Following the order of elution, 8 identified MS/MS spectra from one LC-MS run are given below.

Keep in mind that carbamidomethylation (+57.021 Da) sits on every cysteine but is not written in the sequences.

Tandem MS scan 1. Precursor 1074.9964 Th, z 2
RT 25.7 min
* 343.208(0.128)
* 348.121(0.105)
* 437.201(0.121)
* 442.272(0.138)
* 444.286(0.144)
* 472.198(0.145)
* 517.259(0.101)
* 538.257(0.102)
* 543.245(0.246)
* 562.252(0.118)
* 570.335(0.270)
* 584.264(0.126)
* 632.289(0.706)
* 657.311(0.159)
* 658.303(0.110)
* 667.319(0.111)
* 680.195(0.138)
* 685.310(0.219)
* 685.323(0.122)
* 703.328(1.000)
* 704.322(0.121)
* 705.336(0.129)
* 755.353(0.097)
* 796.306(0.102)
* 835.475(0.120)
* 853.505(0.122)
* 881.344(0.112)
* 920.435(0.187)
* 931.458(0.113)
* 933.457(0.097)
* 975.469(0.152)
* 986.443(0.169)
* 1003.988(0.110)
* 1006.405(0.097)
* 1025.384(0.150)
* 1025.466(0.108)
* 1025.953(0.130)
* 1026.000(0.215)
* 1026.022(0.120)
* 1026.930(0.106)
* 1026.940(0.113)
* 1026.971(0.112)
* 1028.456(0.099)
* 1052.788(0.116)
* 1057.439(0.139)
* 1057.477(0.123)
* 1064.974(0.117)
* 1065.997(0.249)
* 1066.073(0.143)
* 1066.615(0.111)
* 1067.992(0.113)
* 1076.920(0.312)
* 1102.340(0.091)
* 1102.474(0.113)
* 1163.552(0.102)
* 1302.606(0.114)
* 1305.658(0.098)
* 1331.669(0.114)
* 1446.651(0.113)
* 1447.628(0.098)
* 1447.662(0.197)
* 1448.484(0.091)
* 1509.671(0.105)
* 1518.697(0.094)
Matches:
1) EASTTAAAPGEETS[Phospho]PVQVPAR (90%)
Interpreted peaks: y(3)+ at 343.208 | y(4)+ at 442.272 | b(5)-H2O+ at 472.198 | b(6)-H2O+ at 543.245 | y(5)+ at 570.335 | b(7)+ at 632.289 | b(8)-H2O+ at 685.310 | b(8)+ at 703.328 | y(8)-H3PO4+ at 835.475 | y(8)+ at 933.457 | b(11)+ at 986.443 | parent-H3PO4++ at 1026.000 | parent-H2O++ at 1065.997 | y(10)+ at 1163.552 | y(13)+ at 1446.651 | y(13)+ 13C at 1447.662

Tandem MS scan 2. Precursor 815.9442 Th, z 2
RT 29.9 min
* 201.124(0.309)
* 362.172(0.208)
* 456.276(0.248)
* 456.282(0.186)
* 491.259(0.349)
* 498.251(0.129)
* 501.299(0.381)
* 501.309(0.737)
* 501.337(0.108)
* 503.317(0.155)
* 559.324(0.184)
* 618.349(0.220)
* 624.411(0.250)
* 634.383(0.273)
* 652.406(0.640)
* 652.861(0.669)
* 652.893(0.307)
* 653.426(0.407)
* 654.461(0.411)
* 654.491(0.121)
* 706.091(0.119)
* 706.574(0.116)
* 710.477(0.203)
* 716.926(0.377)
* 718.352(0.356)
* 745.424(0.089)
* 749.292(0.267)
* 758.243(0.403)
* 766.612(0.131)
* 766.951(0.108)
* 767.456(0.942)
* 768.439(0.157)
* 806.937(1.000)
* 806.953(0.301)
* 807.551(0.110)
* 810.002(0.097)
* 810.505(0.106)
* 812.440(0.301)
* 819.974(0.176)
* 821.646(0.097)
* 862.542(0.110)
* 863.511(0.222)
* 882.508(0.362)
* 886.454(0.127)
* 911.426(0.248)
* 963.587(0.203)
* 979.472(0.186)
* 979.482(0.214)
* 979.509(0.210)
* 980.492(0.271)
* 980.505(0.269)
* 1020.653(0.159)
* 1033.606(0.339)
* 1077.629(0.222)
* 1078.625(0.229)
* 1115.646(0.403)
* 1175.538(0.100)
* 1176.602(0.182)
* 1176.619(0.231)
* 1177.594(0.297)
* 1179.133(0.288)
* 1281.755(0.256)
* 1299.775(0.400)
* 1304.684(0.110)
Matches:
1) EVVKPVPITS[Phospho]PAVSK (95%)
Interpreted peaks: a(2)+ at 201.124 | b(4)+ at 456.282 | y(5)+ at 501.299 | a(6)+ at 624.411 | b(6)-H2O+ at 634.383 | b(6)+ at 652.406 | y(13)-H3PO4++ at 652.893 | parent-H3PO4++ at 766.951 | parent-H2O++ at 806.937 | b(8)+ at 862.542 | b(9)+ at 963.587 | y(9)+ at 979.482 | y(11)-H3PO4+ at 1077.629 | y(11)-H3PO4+ 13C at 1078.625 | b(13)-H3PO4+ at 1299.775

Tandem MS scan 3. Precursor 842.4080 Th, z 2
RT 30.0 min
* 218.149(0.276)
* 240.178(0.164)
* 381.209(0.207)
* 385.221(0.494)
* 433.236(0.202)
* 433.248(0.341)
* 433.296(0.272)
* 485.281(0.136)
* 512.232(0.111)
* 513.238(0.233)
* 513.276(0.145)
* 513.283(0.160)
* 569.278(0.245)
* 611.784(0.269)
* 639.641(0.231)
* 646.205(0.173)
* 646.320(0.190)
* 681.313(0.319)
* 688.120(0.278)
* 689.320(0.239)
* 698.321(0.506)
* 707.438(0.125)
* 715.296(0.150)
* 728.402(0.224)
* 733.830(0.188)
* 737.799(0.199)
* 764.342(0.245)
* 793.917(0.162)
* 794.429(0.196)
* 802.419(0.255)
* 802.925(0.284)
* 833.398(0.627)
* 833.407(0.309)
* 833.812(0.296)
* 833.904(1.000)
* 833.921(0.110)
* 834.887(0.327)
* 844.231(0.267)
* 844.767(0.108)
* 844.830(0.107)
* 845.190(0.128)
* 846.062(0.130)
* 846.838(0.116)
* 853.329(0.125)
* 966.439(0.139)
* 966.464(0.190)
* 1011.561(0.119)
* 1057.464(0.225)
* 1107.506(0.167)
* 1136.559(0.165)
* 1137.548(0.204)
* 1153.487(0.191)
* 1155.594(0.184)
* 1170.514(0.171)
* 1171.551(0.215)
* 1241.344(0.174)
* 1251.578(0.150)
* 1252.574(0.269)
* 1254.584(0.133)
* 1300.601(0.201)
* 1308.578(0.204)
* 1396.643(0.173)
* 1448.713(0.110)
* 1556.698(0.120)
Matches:
1) RVEQPLY[Phospho]GLDGSAAK (99%)
Interpreted peaks: y(2)+ at 218.149 | b(3)+ at 385.221 | y(5)+ at 433.236 | a(4)+ at 485.281 | b(8)++ at 512.232 | b(4)+ at 513.276 | b(12)-H2O++ at 689.320 | b(12)++ at 698.321 | b(13)++ at 733.830 | parent-H2O++ at 833.407 | parent-NH3++ at 833.904 | b(7)+ at 966.439 | y(10)-NH3+ at 1057.464 | b(9)+ at 1136.559 | y(11)+ at 1171.551 | b(10)+ at 1251.578 | b(11)+ at 1308.578

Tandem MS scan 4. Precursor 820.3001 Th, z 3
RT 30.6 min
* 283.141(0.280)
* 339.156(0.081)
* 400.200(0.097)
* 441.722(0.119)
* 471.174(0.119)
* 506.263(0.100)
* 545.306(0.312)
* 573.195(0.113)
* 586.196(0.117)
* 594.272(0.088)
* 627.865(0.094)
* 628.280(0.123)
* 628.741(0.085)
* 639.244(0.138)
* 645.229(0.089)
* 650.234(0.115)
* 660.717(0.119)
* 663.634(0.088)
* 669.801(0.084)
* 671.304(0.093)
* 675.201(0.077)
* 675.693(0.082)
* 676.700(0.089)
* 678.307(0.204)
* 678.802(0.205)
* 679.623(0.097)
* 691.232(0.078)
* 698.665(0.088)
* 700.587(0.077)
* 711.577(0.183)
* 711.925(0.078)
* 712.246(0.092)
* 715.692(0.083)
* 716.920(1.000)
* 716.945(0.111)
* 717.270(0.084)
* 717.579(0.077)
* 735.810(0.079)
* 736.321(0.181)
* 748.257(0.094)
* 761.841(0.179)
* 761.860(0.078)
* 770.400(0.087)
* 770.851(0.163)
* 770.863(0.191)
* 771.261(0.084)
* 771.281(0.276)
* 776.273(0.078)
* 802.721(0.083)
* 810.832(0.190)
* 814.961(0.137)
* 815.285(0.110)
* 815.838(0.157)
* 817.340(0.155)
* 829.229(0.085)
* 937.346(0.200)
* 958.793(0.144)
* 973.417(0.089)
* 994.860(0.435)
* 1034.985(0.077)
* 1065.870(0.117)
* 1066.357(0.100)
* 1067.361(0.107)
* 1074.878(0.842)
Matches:
1) FYCDY[Phospho]CDTY[Phospho]LTHDSPSVR (90%)
Interpreted peaks: a(2)+ at 283.141 | b(3)+ at 471.174 | y(9)++ at 506.263 | y(5)+ at 545.306 | DTY[Phospho]L internal at 573.195 | b(4)+ at 586.196 | y(11)-NH3++ at 669.801 | y(11)++ at 678.307 | y(11)++ 13C at 678.802 | y(16)+++ at 716.920 | y(12)++ at 735.810 | y(17)+++ at 771.281 | y(13)++ at 815.838 | b(5)+ at 829.229 | y(14)++ at 937.346 | y(15)++ at 994.860 | y(16)-H2O++ at 1065.870 | y(16)-NH3++ at 1066.357 | y(16)++ at 1074.878

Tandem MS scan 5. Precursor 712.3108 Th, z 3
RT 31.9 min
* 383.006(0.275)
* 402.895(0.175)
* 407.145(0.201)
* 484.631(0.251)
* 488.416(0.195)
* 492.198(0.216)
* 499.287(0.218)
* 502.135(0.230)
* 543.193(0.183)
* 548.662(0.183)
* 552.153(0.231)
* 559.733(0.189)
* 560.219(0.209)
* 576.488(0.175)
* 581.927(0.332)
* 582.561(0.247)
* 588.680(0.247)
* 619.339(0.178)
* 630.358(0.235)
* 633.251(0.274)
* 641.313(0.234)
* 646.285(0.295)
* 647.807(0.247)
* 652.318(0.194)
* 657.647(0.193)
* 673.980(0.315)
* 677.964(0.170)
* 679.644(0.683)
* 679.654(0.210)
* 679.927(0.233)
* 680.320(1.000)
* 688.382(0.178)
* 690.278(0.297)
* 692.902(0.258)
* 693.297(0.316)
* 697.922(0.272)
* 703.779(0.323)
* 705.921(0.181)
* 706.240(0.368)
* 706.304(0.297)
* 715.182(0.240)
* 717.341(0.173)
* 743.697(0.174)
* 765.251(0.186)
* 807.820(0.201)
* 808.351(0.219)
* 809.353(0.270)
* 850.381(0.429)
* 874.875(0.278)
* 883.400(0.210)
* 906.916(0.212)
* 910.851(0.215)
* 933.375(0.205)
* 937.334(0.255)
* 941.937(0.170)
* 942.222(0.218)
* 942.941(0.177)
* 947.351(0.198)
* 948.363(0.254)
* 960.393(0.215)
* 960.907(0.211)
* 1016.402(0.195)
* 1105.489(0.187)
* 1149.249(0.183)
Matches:
1) GPALT[Phospho]PIRDEEWGGHS[Phospho]PR (90%)
Interpreted peaks: y(5)+ at 633.251 | parent-H3PO4+++ at 679.654 | y(6)+ at 690.278 | y(17)+++ at 693.297 | parent-H2O+++ at 706.304 | y(13)++ at 808.351 | b(16)-H3PO4++ at 883.400 | y(16)-H3PO4++ at 941.937

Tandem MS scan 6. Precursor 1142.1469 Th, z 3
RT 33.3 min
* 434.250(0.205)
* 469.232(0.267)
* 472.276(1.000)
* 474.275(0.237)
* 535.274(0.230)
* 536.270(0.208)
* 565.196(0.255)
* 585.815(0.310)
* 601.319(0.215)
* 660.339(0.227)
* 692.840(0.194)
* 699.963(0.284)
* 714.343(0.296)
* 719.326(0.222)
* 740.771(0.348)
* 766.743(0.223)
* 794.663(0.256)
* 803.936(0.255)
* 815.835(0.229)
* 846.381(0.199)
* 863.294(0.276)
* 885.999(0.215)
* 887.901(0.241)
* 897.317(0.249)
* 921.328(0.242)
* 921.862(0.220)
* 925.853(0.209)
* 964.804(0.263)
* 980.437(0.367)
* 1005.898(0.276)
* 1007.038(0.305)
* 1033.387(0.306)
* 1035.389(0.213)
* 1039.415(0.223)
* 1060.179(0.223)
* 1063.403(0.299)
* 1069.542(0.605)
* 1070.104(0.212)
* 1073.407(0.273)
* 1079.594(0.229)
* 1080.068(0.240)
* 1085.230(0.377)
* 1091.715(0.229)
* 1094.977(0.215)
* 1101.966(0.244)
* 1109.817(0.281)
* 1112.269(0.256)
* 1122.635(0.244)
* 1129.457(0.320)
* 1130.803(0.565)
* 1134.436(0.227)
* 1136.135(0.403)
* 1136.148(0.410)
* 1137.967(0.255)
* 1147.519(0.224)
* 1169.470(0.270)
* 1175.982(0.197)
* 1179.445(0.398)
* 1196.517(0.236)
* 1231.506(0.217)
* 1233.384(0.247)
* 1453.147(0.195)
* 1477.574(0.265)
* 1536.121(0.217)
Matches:
1) GPAES[Phospho]PDEGITTTEGEGECEQTPEELEPVEK (90%)
Interpreted peaks: PEEL internal at 469.232 | y(4)+ at 472.276 | y(9)++ at 535.274 | y(5)+ at 601.319 | y(12)++ at 714.343 | y(17)++ at 980.437 | b(10)+ at 1033.387 | y(9)+ at 1069.542 | b(11)+ at 1134.436 | parent-H2O+++ at 1136.135 | y(21)++ at 1196.517

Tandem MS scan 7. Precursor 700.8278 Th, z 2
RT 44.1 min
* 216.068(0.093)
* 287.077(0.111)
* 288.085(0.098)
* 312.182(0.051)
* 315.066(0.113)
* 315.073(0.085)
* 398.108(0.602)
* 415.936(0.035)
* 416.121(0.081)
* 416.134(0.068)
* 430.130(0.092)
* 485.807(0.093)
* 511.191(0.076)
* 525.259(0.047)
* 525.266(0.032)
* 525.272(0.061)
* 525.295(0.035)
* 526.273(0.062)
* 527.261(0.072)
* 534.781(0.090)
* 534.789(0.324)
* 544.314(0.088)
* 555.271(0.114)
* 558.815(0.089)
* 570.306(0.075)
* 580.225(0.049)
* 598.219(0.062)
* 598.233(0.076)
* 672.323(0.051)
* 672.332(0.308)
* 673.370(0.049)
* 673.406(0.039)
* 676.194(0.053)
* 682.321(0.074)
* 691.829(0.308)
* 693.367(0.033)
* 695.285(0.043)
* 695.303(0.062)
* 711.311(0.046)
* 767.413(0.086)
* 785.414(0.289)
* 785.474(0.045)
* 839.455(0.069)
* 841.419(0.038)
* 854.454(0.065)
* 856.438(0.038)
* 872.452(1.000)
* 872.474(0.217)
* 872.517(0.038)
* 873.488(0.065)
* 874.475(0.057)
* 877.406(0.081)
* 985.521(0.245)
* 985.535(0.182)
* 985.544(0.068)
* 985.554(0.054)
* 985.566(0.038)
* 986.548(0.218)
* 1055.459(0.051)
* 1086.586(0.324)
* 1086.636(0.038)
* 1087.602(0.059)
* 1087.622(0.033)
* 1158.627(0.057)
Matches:
1) Y[Phospho]ATLSLFNTYK (99%)
Interpreted peaks: a(2)+ at 287.077 | b(2)+ at 315.073 | b(3)-H2O+ at 398.108 | b(3)+ at 416.121 | b(4)-H2O+ at 511.191 | y(4)+ at 525.266 | y(9)-H2O++ at 534.789 | y(10)-H2O++ at 570.306 | b(5)-H2O+ at 598.233 | y(5)+ at 672.332 | parent-H2O++ at 691.829 | b(6)-H2O+ at 711.311 | y(6)-H2O+ at 767.413 | y(6)+ at 785.414 | y(7)+ at 872.452 | y(8)+ at 985.535 | y(9)+ at 1086.586

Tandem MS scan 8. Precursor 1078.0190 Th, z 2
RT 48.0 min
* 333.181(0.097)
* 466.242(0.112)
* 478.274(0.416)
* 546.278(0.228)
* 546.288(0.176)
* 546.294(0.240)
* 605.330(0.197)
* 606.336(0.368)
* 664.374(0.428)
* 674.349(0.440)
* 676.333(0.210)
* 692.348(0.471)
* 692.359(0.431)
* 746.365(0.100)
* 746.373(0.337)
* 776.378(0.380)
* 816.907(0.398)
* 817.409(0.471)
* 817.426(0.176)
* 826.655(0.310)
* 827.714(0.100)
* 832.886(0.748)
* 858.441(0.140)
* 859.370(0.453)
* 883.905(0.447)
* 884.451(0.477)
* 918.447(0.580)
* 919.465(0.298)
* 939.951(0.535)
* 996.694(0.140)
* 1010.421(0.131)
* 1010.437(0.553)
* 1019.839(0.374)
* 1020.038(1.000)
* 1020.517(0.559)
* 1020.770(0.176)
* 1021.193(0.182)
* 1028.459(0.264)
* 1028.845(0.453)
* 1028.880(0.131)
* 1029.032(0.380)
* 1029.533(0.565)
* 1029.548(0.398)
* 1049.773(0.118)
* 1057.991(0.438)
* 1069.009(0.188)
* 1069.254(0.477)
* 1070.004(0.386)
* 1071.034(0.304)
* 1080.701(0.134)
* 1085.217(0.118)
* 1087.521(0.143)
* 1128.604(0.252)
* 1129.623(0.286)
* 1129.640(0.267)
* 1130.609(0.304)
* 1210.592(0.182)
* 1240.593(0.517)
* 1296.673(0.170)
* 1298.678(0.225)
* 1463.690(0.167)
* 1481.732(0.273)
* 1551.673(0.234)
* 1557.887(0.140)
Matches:
1) YLLSQSS[Phospho]PAPLTAAEEELR (95%)
Interpreted peaks: y(4)+ at 546.288 | b(5)+ at 605.330 | b(6)-H2O+ at 674.349 | b(6)+ at 692.359 | y(6)+ at 746.365 | y(7)+ at 817.409 | b(8)-H3PO4+ at 858.441 | b(7)+ at 859.370 | y(8)+ at 918.447 | y(17)++ at 939.951 | b(9)-NH3+ at 1010.421 | parent-H3PO4++ at 1029.032 | parent-H3PO4++ 13C at 1029.533 | parent-H2O++ at 1069.009 | y(10)+ at 1128.604 | y(12)+ at 1296.673 | y(13)+ at 1463.690

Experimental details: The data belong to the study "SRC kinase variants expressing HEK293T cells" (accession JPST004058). The sample derives from Homo sapiens. Conditions of this sample: strain: HEK293T; material: cell lysate; extract: TiO2 phosphopeptide enrichment. Digestion: trypsin.